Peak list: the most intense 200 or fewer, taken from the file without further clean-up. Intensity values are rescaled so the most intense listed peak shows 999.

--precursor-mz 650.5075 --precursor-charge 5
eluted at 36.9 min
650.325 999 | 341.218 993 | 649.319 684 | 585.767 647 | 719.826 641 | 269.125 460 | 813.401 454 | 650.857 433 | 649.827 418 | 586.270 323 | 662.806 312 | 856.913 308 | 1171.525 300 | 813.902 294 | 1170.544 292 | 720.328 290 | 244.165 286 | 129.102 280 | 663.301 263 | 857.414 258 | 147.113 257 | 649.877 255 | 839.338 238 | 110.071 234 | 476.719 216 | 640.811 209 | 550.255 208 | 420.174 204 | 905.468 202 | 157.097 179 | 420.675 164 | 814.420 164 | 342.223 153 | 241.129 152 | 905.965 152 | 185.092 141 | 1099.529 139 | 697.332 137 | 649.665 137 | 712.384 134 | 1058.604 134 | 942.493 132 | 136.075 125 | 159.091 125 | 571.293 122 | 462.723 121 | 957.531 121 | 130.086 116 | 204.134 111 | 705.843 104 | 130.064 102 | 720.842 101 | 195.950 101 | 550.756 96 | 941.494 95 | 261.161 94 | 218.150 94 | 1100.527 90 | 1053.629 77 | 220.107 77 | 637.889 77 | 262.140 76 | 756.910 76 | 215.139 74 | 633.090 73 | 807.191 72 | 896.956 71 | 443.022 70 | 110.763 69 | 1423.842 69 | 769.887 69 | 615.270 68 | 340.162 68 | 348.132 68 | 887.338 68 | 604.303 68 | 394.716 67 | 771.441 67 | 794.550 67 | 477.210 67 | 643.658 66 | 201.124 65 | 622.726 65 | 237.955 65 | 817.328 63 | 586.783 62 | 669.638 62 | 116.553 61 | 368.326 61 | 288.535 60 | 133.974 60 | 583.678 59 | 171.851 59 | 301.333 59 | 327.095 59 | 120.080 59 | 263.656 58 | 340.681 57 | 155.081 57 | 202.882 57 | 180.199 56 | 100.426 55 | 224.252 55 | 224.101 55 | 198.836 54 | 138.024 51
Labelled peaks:
y1	147.11
y2	244.17
y3	341.22
y7	771.44
y8	957.53
y12^2+	712.38
y13^2+	769.89
y14^2+	813.40
y15^2+	856.91
b7	839.34
b7^2+	420.17
b8^2+	476.72
b9^2+	550.26
b10	1170.54
b10^2+	585.77
b12^2+	662.81
b13^2+	719.83
y1-H2O	129.10
y1-NH3	130.09
b3-NH3	327.10
PG internal	155.08
PS-CO internal	157.10
PS internal	185.09
IF internal	261.16
PGN internal	269.13
APGN internal	340.16
immonium H	110.07
immonium F	120.08
immonium W	159.09
y3 13C	342.22
b7^2+ 13C	420.68
b9^2+ 13C	550.76
b10^2+ 13C	586.27
b13^2+ 13C	720.33
y14^2+ 13C	813.90
y15^2+ 13C	857.41
Matches: {"NNDSRDHIFAPGNPSSDLDHTWTNSKPPK via the M+1 peak": 0.90}
Elemental formula: C139H207N43O48
Bonds covered: 15 of 28
Precursor neutral mass: 3247.501 Da (M+1 peak)

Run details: Source species: Homo sapiens. Cleavage enzyme: trypsin. These are HCD spectra.